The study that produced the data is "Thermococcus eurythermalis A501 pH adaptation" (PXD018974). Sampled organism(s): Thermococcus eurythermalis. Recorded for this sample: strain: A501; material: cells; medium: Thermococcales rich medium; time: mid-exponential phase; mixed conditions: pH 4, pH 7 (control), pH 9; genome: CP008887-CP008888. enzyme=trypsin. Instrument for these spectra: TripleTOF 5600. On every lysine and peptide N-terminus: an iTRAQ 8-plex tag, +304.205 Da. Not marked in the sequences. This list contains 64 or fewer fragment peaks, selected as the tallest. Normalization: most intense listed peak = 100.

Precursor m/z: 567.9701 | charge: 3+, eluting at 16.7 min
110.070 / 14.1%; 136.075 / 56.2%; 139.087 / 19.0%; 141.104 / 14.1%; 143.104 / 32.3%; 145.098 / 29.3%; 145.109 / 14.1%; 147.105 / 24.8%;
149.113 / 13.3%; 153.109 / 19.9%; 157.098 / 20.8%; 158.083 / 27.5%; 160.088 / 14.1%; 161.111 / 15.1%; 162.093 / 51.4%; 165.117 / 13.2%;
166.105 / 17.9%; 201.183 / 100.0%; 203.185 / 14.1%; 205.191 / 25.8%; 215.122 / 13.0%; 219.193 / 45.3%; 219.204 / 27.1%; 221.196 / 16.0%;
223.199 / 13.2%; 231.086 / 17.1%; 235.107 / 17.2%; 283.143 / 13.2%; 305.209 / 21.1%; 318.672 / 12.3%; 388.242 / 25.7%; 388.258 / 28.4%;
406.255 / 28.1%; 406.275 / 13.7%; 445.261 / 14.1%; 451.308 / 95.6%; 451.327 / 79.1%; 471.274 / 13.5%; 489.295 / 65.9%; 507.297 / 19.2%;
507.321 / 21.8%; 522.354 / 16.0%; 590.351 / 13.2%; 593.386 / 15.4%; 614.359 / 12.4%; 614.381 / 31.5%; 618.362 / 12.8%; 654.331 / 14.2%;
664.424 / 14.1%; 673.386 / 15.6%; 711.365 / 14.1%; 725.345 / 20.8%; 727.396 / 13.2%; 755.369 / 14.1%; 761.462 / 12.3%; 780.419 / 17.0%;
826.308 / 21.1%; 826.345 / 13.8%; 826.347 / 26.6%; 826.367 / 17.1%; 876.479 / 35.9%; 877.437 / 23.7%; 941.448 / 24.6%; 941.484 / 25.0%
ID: TTM(ox)TADFYK
Confidence: 99%
Theoretical neutral mass: 1700.8905 Da; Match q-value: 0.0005; Protein match: Aspartate racemase (TEU_09400, A0A097QVM5); Protein positions: 125-133; Organism: Thermococcus eurythermalis; Neutral mass: 1700.888 Da; Order not shown by the fragments: none
Peaks accounted for: 136.075 is immonium Y | 305.209 is whole tag | 406.255 is b1 | 451.327 is y1 | 489.295 is b2-H2O | 507.297 is b2 | 614.381 is y2 | 654.331 is b3 | 727.396 is a4 | 755.369 is b4 | 761.462 is y3 | 876.479 is y4 | 941.448 is b6